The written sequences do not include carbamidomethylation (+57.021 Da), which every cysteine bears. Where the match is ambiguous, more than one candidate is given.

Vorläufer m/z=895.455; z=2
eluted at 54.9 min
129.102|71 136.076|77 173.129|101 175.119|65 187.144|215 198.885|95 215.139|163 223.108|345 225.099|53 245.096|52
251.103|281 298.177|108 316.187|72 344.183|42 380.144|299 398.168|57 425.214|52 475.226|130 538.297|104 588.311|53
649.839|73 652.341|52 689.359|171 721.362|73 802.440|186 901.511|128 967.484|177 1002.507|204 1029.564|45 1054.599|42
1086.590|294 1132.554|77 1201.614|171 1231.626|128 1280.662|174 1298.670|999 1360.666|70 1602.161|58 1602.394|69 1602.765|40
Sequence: SLSHLNSLDKDDSIVF
Chance of being right: 80%
Labelled peaks:
173.129,a2
425.214,b4
538.297,b5
652.341,b6
721.362,b7-H2O
967.484,b9

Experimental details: Source organism: Schistosoma mansoni. Experimental condition: material: esophageal fragment; time: adult, 45 days after mouse infection. Proteins were cut into peptides with trypsin.